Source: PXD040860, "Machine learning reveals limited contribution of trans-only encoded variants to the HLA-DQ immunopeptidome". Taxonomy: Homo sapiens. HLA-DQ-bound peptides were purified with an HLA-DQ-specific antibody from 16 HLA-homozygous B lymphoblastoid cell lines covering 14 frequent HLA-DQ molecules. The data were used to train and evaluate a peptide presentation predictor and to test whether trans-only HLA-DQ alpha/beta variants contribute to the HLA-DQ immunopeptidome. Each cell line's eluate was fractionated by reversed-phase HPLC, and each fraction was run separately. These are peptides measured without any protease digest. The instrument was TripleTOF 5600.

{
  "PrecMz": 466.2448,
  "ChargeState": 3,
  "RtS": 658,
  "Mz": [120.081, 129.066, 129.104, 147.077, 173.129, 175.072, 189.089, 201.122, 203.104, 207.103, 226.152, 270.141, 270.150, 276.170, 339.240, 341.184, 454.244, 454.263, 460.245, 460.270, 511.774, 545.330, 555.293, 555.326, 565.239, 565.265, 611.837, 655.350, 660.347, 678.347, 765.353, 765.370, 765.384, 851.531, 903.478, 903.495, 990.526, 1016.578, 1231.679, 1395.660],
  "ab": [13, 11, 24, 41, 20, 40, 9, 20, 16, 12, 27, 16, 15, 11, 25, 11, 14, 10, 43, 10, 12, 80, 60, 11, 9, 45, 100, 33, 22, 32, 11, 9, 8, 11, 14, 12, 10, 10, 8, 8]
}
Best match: SSISSFKDPKIST (prob. 99%)
Mods: none
Molecular formula: C61H101N15O22
Precursor mass error: -8.6 ppm
Share of listed intensity explained: 68%
Cleavages seen: 7 of 12
From protein: Plastin-2 (LCP1, P13796)
Position in protein: 536-548
Organism: Homo sapiens
Residues the ladder does not order: S5-K7, P9-I11, S12-T13
Peak annotations: 120.081 (F immonium) | 147.077 (a2) | 173.129 (SI-CO internal) | 175.072 (b2) | 189.089 (y2-H2O) | 201.122 (SI internal) | 207.103 (y2) | 226.152 (PK internal) | 270.141 (b3-H2O) | 276.170 (FK internal) | 339.240 (PKI internal) | 341.184 (KDP internal) | 454.263 (DPKI internal) | 460.245 (precursor-H2O+++) | 511.774 (y9++) | 545.330 (y5) | 555.293 (y10++) | 611.837 (y11++) | 655.350 (y12++) | 660.347 (y6)